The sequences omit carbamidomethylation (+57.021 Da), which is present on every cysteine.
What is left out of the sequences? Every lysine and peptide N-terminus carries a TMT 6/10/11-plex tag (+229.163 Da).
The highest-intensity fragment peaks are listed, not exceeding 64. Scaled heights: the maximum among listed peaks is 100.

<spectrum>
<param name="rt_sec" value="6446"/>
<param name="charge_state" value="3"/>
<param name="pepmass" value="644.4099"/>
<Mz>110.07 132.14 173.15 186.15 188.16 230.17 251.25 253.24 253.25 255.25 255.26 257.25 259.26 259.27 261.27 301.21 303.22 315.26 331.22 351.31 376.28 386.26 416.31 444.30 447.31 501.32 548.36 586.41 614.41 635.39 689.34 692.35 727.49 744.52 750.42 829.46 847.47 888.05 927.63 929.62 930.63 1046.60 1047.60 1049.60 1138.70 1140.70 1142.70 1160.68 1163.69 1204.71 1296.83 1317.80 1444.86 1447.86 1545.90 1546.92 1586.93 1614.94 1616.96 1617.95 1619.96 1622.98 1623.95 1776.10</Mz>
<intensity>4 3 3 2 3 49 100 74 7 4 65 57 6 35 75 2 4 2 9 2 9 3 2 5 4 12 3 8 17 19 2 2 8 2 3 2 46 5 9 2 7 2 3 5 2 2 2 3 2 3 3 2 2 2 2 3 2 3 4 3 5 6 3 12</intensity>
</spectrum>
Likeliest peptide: TLGIIKPDSTAK
Chance of being right: 0.99
Chemical formula: C79[13C]12H158N17[15N]3O24 | Theoretical neutral mass: 1930.2071 Da | Precursor mass error: +0.4 ppm | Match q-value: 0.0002 | Protein's organism: Mytilus galloprovincialis | Precursor neutral mass: 1930.208 Da | Stretches of unproven order: none
Explained peaks:
* 230.17 = intact tag
* 303.22 = a1
* 331.22 = b1
* 376.28 = y1
* 416.31 = a2
* 444.30 = b2
* 447.31 = y2
* 501.32 = b3
* 548.36 = y3
* 586.41 = a4
* 614.41 = b4
* 635.39 = y4
* 727.49 = b5
* 750.42 = y5
* 829.46 = y6-H2O
* 847.47 = y6
* 1296.83 = b8

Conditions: Sample species: Mytilus galloprovincialis. Sample details: run type: fraction series; material: gills; mixed conditions: control, solvent control (acetone) and TDCPP 10 µg/L at 7 and 28 days; extract: high pH reversed-phase peptide fraction; fraction: fraction 7. Proteolysis was carried out with trypsin. For these measurements the instrument was LTQ Orbitrap Elite.